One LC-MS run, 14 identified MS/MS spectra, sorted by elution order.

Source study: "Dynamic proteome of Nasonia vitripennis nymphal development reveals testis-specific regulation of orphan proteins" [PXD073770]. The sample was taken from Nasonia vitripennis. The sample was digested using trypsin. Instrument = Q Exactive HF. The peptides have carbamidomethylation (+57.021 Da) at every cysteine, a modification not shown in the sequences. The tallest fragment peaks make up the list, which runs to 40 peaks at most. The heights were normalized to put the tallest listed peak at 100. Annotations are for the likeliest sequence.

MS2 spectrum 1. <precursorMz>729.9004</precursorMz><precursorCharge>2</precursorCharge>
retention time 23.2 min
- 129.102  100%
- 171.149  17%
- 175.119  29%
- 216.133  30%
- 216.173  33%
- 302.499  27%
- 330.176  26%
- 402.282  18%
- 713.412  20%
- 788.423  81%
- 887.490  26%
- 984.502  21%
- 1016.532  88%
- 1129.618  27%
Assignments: 175.119: y1, 216.133: b2, 330.176: b3, 402.282: y3, 788.423: y7, 887.490: y8, 1016.532: y9, 1129.618: y10
Possible sequences:
1. SKNIEVGVDDVKR, 99%
Calculated monoisotopic mass: 1457.7838 Da | Mass error: +1.7 ppm | Intensity explained: 60% | Cleavages seen: 7 of 12 | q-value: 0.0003 | Source protein: RuvB-like helicase (100122898, A0A7M7H228) | Order not fixed by the main ion series: S1-K2, G7-D10, V11-K12

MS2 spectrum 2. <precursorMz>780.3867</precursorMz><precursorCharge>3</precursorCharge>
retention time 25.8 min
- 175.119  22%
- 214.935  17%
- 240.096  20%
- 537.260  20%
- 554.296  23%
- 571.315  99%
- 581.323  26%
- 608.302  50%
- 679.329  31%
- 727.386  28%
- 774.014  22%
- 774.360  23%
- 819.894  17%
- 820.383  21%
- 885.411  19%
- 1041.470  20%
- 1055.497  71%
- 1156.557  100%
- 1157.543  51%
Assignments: 175.119: y1, 537.260: y5, 554.296: b5-NH3, 571.315: b5, 608.302: y6, 679.329: y7, 1055.497: y11, 1156.557: y12
Possible sequences:
1. KNNTIPTSNNVTSSTTAATSSSR, 90%
Calculated monoisotopic mass: 2338.1361 Da | Mass error: +0.9 ppm | Intensity explained: 61% | Cleavages seen: 7 of 22 | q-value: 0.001 | Order not fixed by the main ion series: K1-I5, P6-V11, S13-T16, T19-S22

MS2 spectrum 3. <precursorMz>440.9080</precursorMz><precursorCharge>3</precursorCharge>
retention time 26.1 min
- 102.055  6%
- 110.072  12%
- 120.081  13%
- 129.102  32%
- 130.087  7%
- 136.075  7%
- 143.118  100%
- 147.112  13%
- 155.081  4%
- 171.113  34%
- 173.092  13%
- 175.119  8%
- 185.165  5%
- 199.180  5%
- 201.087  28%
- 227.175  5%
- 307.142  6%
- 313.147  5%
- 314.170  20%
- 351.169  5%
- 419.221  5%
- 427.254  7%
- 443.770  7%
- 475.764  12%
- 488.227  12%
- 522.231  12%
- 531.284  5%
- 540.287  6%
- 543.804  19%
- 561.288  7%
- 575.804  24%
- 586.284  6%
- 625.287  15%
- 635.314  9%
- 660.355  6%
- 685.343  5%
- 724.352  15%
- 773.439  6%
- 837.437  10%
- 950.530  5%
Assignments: 102.055: imm(E), 110.072: imm(H), 129.102: y1-H2O, 130.087: y1-NH3, 143.118: a2, 147.112: y1, 171.113: b2, 173.092: AE-CO internal, 199.180: LL-CO internal, 201.087: AE internal, 227.175: LL internal, 313.147: y5++, 314.170: AEL internal, 351.169: y3, 419.221: y7++, 427.254: AELL internal, 475.764: y8++, 488.227: y4, 531.284: y9-H2O++, 540.287: y9++, 543.804: y10-CH4SO++, 561.288: y5-CH4SO, 575.804: y10++, 625.287: y5, 660.355: y6-CH4SO, 724.352: y6, 773.439: y7-CH4SO, 837.437: y7, 950.530: y8
Possible sequences:
1. AVAELLVHHGM[Oxidation]K, 99%
Calculated monoisotopic mass: 1319.7020 Da | Mass error: +0.1 ppm | Intensity explained: 84% | Cleavages seen: 9 of 11 | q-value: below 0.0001 | Source protein: Uncharacterized protein (100121819, A0A7M6W5T7) | Order not fixed by the main ion series: A1-V2, G10-M11

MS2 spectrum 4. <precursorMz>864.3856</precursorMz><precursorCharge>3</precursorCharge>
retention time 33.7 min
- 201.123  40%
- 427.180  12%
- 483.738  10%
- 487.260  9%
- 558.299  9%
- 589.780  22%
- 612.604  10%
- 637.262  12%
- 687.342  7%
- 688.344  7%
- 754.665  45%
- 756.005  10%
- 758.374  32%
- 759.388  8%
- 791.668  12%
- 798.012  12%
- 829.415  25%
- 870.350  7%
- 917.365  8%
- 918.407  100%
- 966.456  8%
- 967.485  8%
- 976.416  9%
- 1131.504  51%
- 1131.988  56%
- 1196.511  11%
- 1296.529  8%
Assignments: 201.123: b2, 427.180: PVDD internal, 483.738: y10++, 487.260: y5, 558.299: y6, 589.780: y12++, 687.342: y7, 754.665: y21+++, 758.374: y8, 829.415: y9, 918.407: y17++, 1131.504: y21++
Possible sequences:
1. SIEPVDDPRDCEPDHAAEAPSGAR, 90%
Calculated monoisotopic mass: 2590.1354 Da | Mass error: -0.2 ppm | Intensity explained: 66% | Cleavages seen: 10 of 23 | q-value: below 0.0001 | Source protein: Uncharacterized protein (A0A7M7LJE6) | Order not fixed by the main ion series: S1-I2, P4-D7, P8-E12, P13-D14, P20-R24

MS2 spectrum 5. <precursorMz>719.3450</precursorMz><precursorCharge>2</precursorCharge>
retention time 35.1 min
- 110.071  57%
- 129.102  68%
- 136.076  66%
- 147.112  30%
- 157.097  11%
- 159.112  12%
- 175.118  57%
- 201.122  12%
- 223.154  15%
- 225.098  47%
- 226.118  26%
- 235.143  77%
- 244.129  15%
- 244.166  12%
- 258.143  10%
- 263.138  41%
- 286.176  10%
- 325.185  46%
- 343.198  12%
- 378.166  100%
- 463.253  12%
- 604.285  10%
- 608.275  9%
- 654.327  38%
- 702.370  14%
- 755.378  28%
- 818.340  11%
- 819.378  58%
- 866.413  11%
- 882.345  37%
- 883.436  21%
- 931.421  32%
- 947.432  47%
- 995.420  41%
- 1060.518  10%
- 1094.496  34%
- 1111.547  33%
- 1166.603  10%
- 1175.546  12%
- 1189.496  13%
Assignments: 136.076: imm(Y), 175.118: y1, 235.143: a2, 263.138: b2, 325.185: IQT-H2O internal, 343.198: IQT internal, 378.166: b3, 654.327: y6-CH4SO, 755.378: y7-CH4SO, 819.378: y7, 883.436: y8-CH4SO, 947.432: y8, 1060.518: y9, 1111.547: y10-CH4SO, 1175.546: y10
Possible sequences:
1. YVDIQTPNQM[Oxidation]GR, 85%
2. none of these, 15%
Calculated monoisotopic mass: 1436.6718 Da | Mass error: +2.5 ppm | Intensity explained: 54% | Cleavages seen: 5 of 11 | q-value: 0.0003 | Source protein: Calpain-A (100119123, A0A7M7J1S0) | Order not fixed by the main ion series: Y1-V2, T6-G11

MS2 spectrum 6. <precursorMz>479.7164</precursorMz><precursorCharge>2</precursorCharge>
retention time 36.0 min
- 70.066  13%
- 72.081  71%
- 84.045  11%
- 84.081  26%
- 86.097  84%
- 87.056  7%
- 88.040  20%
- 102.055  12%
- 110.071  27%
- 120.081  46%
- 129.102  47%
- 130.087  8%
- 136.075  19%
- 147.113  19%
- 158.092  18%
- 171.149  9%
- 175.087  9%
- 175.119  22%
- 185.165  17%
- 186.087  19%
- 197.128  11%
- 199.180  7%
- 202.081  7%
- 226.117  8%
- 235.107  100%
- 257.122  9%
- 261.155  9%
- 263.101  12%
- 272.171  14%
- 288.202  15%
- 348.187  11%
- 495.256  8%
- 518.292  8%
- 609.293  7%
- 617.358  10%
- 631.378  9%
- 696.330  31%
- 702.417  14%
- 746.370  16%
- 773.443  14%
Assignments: 84.081: imm(K-NH3), 87.056: imm(N), 88.040: a1, 120.081: imm(F), 129.102: y1-H2O, 130.087: y1-NH3, 147.113: y1, 235.107: a2, 261.155: y2, 263.101: b2, 348.187: y3, 495.256: y4, 609.293: y5, 696.330: y6
Possible sequences:
1. DFSNFSNK, 99%
Calculated monoisotopic mass: 957.4192 Da | Mass error: -1.0 ppm | Intensity explained: 43% | Cleavages seen: 6 of 7 | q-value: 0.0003 | Source protein: Cytochrome P450 (100121139, A0A7M6UFX5) | Order not fixed by the main ion series: D1-F2

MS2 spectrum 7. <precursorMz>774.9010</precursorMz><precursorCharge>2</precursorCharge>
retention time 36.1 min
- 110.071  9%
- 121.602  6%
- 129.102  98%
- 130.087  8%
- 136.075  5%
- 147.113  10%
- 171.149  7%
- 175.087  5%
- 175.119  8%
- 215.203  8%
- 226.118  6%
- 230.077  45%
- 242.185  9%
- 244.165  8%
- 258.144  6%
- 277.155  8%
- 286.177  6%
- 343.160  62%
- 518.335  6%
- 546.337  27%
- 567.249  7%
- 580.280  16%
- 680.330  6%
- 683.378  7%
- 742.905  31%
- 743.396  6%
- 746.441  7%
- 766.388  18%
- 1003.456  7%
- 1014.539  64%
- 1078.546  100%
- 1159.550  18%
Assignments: 129.102: y1-H2O, 130.087: y1-NH3, 147.113: y1, 230.077: b2, 242.185: LK internal, 343.160: b3, 567.249: y5, 680.330: y6, 742.905: prec-CH4SO++, 766.388: prec-NH3++, 1078.546: y10
Possible sequences:
1. NDLKPTTVLSEGM[Oxidation]K, 90%
Calculated monoisotopic mass: 1547.7865 Da | Mass error: +0.6 ppm | Intensity explained: 62% | Cleavages seen: 6 of 13 | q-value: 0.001 | Source protein: NAD(P)-binding domain-containing protein (100113525, A0A7M7G0W5) | Order not fixed by the main ion series: N1-D2, P5-V8, S10-M13

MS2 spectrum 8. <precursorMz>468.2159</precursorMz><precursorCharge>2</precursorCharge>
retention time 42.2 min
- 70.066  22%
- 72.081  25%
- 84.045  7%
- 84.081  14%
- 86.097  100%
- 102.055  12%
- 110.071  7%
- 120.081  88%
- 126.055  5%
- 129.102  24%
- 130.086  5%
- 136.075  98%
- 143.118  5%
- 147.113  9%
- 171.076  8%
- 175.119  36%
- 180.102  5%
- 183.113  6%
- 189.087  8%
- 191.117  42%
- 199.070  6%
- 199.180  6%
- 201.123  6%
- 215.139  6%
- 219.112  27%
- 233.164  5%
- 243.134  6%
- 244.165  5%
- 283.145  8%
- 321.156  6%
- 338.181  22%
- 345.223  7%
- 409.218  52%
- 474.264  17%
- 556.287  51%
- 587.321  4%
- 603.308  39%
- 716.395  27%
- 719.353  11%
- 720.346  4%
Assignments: 84.045: imm(E-H2O), 102.055: a1, 120.081: imm(F), 136.075: imm(Y), 175.119: y1, 189.087: a2, 191.117: FA-CO internal, 199.070: b2-H2O, 219.112: FA internal, 321.156: y2-NH3, 338.181: y2, 409.218: y3, 556.287: y4, 719.353: y5
Possible sequences:
1. ESYFAYR, 99%
Calculated monoisotopic mass: 934.4185 Da | Mass error: -1.3 ppm | Intensity explained: 55% | Cleavages seen: 5 of 6 | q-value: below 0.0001 | Order not fixed by the main ion series: E1-S2

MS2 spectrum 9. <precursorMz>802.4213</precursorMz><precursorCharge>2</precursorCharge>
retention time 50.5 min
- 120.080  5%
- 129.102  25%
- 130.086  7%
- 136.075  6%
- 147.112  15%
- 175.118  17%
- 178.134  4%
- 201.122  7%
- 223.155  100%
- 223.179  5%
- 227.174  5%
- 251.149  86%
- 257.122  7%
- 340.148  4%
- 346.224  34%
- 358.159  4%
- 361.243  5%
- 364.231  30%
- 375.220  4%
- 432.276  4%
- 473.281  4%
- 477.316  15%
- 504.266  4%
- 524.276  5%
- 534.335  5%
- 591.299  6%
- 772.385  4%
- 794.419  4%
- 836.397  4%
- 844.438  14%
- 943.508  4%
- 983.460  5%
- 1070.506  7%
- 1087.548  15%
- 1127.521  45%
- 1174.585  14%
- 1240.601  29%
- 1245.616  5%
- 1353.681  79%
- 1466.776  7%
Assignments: 120.080: imm(F), 129.102: y1-H2O, 130.086: y1-NH3, 147.112: y1, 223.155: a2, 227.174: II internal, 251.149: b2, 340.148: EEV-H2O internal, 346.224: b3-H2O, 358.159: EEV internal, 364.231: b3, 375.220: y3, 477.316: b4, 504.266: y4, 534.335: b5, 591.299: y5, 836.397: y8, 983.460: y9, 1070.506: y10, 1127.521: y11, 1240.601: y12, 1353.681: y13, 1466.776: y14
Possible sequences:
1. HIILGSFSSASEEVK, 99%
Calculated monoisotopic mass: 1602.8253 Da | Mass error: +1.7 ppm | Intensity explained: 81% | Cleavages seen: 11 of 14 | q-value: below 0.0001 | Source protein: TATA-binding protein interacting (TIP20) domain-containing protein (A0A7M7G789) | Order not fixed by the main ion series: S8-A10, E13-V14

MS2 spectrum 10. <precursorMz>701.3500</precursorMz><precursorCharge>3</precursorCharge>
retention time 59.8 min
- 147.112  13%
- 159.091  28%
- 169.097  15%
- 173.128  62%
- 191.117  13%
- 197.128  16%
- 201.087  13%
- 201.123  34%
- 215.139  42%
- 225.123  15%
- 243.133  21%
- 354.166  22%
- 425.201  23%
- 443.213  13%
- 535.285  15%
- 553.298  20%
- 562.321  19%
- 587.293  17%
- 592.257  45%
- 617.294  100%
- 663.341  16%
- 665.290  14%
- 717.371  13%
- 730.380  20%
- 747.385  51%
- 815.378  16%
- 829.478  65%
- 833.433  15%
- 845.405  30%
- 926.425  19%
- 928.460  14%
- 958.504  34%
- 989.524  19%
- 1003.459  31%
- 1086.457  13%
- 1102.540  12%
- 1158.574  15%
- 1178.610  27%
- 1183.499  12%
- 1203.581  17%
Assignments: 173.128: a2, 201.123: b2, 562.321: y4, 663.341: y11++, 665.290: PAFGYE internal, 747.385: y13++, 829.478: y7, 1178.610: y10
Possible sequences:
1. SLCTFPAFGYEPAVHHIR, 90%
Calculated monoisotopic mass: 2101.0204 Da | Mass error: +3.7 ppm | Intensity explained: 29% | Cleavages seen: 6 of 17 | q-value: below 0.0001 | Source protein: Uncharacterized protein (100120779, A0A7M7G992) | Order not fixed by the main ion series: S1-L2, C3-F5, P6-A7, G9-E11, P12-V14, H15-R18
Likely co-fragmented peptide: EIEALDLPPM[Oxidation]EK/2 at m/z 700.85, with 147.112: y1, 243.133: b2, 443.213: b4, 617.294: y5, 730.380: y6, 845.405: y7, 1158.574: y10

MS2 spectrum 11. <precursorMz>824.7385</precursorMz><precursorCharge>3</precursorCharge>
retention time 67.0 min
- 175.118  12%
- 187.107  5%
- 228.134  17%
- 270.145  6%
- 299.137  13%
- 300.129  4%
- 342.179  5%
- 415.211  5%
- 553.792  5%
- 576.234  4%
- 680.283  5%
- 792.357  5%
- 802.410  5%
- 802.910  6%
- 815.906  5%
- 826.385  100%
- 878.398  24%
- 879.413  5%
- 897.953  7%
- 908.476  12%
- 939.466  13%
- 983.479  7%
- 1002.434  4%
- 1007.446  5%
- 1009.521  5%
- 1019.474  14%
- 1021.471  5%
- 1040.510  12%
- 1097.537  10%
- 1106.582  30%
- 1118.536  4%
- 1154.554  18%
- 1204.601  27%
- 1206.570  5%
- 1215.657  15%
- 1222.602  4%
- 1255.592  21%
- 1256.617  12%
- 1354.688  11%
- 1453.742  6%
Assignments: 228.134: b2, 300.129: NNA internal, 342.179: b3, 415.211: y3, 680.283: PQDAHM internal, 826.385: y7, 939.466: y8, 1002.434: b9-NH3, 1019.474: b9, 1040.510: y9, 1118.536: b10, 1154.554: y10, 1255.592: y11, 1354.688: y12, 1453.742: y13
Possible sequences:
1. INNACFEAVVVTNTIPQDAHMK, 90%
Calculated monoisotopic mass: 2471.1937 Da | Mass error: -0.0 ppm | Intensity explained: 50% | Cleavages seen: 10 of 21 | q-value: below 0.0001 | Order not fixed by the main ion series: I1-N2, A4-V9, P16-A19, H20-K22

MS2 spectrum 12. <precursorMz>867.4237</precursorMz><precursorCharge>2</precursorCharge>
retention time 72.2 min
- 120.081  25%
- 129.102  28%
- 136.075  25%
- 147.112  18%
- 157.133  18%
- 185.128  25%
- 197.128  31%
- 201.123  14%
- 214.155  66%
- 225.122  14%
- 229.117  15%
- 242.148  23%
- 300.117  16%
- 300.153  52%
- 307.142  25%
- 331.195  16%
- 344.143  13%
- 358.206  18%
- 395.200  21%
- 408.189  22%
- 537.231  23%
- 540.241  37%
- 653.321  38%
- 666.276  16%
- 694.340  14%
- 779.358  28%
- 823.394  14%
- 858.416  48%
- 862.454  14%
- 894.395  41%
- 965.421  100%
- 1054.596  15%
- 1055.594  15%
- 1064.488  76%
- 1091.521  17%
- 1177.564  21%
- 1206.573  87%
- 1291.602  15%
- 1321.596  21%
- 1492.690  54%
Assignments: 129.102: y1-H2O, 147.112: y1, 201.123: IS internal, 214.155: a2, 225.122: b2-NH3, 229.117: DL internal, 242.148: b2, 307.142: y2, 408.189: y3, 537.231: y4, 540.241: b5-NH3, 653.321: b6-NH3, 666.276: y5, 779.358: y6, 858.416: prec-H2O++, 965.421: y8, 1064.488: y9, 1177.564: y10, 1291.602: y11, 1492.690: y13
Possible sequences:
1. QISNNLVADLEETCK, 99%
Calculated monoisotopic mass: 1732.8302 Da | Mass error: +1.5 ppm | Intensity explained: 58% | Cleavages seen: 11 of 14 | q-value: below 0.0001 | Order not fixed by the main ion series: Q1-I2, S3-N4, A8-D9
Likely co-fragmented peptide: ALDLDPTNAEALDGYR/2 at m/z 867.42, with 185.128: b2, 300.153: b3, 395.200: y3, 823.394: y7, 1206.573: y11, 1321.596: y12

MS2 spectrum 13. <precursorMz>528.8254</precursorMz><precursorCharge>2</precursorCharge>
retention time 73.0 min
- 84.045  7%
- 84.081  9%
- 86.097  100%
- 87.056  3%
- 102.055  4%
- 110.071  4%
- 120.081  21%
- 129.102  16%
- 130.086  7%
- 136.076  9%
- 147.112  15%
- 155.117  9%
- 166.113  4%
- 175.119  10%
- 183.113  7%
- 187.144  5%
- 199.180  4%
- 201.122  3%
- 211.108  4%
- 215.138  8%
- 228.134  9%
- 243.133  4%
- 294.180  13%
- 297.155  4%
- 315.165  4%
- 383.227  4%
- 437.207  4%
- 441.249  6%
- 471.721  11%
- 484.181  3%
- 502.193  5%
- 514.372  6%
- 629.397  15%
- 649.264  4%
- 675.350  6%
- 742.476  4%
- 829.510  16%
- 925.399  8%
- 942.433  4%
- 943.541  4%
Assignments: 86.097: imm(L/I), 87.056: imm(N), 175.119: y1, 183.113: SI-H2O internal, 201.122: SI internal, 211.108: b2-NH3, 228.134: b2, 297.155: b3-H2O, 315.165: b3, 514.372: y4, 629.397: y5, 742.476: y6, 829.510: y7, 943.541: y8
Possible sequences:
1. LNSIDLLIR, 99%
Calculated monoisotopic mass: 1055.6339 Da | Mass error: +2.2 ppm | Intensity explained: 49% | Cleavages seen: 6 of 8 | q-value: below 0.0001 | Order not fixed by the main ion series: none

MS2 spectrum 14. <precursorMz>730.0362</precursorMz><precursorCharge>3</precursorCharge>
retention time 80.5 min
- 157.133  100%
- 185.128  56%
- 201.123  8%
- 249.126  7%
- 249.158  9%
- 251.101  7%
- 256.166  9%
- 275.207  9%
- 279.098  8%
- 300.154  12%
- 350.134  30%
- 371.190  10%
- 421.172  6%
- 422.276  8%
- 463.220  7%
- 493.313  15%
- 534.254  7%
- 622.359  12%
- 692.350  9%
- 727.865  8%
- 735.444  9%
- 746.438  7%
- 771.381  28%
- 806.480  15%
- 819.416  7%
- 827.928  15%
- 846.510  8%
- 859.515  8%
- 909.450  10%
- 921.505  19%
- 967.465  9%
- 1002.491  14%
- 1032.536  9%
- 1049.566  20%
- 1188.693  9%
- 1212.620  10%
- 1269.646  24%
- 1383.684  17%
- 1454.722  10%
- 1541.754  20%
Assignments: 157.133: a2, 185.128: b2, 201.123: LS internal, 251.101: DY-CO internal, 256.166: b3, 275.207: y2, 279.098: DY internal, 300.154: IAD internal, 350.134: ADY internal, 371.190: b4, 422.276: y3, 463.220: IADY internal, 493.313: y4, 534.254: b5, 622.359: y5, 692.350: y12++, 727.865: y13++, 735.444: y6, 771.381: y14++, 806.480: y7, 819.416: y15-NH3++, 827.928: y15++, 909.450: y16++, 921.505: y8, 1002.491: y18++, 1032.536: y9-NH3, 1049.566: y9, 1212.620: y10, 1269.646: y11, 1383.684: y12, 1454.722: y13, 1541.754: y14
Possible sequences:
1. AIADYLSANGYQDALEAFKK, 99%
Calculated monoisotopic mass: 2187.0848 Da | Mass error: +0.9 ppm | Intensity explained: 90% | Cleavages seen: 17 of 19 | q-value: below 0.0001 | Source protein: Lissencephaly-1 homolog (100113798, A0A7M7QWW2) | Order not fixed by the main ion series: A1-I2